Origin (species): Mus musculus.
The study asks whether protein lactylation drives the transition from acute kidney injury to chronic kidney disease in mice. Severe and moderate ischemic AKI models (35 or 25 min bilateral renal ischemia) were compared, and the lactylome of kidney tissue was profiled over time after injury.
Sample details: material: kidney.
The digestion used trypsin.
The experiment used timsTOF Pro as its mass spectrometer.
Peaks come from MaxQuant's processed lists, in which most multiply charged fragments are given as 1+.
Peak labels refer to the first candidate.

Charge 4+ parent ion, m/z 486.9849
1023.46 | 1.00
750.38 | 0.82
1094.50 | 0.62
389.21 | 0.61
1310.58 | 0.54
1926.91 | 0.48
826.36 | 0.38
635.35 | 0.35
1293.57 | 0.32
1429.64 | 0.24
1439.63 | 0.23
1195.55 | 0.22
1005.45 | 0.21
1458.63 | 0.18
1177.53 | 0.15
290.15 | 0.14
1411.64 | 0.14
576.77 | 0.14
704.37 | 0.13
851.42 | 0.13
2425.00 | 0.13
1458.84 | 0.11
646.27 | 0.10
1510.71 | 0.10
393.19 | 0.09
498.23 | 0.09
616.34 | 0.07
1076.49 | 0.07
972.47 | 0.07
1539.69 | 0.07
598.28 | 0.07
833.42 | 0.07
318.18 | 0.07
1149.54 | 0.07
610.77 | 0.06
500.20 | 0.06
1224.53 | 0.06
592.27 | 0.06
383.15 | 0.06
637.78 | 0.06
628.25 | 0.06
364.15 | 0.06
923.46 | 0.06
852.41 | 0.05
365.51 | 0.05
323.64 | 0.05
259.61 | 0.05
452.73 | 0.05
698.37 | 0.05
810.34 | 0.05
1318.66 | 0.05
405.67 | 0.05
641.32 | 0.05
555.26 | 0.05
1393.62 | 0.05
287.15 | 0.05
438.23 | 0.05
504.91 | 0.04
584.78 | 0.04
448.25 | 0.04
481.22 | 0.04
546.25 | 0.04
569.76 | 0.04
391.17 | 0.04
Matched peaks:
mz,ion
290.15,y2+ +DR
389.21,y3+ +V
635.35,y5+ +FV
318.18,y5++
750.38,y6+ +D
851.42,y7+ +T
259.61,b5++
646.27,b6+ +Q
323.64,b6++
1023.46,b8+ +YK[hydroxyisobutyryl]
1094.50,b9+ +A
365.51,b9+++
1195.55,b10+ +T
598.28,b10++
1310.58,b11+ +D
833.42,y7-H2O+
452.73,y8-H2O++
641.32,y10-H2O++
500.20,b5-H2O+
1005.45,b8-H2O+
1076.49,b9-H2O+
1177.53,b10-H2O+
1293.57,b11-NH3+
1439.63,b12-H2O+
1539.69,b13-NH3+
Leading candidate: HAHGDQYK[hydroxyisobutyryl]ATDFVVDR (probable, 90%)
Modified residues: hydroxyisobutyrylation on K8; Calculated monoisotopic mass: 1943.9126 Da; Intensity explained: 63%; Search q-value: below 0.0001; Protein match: Isocitrate dehydrogenase [NADP], mitochondrial (Idh2, P54071); Position in protein: 173-188; Species: Mus musculus; Observed mass: 1943.910 Da; Residues the ladder does not order: H1-D5, Y7-K8, F12-V13, D15-R16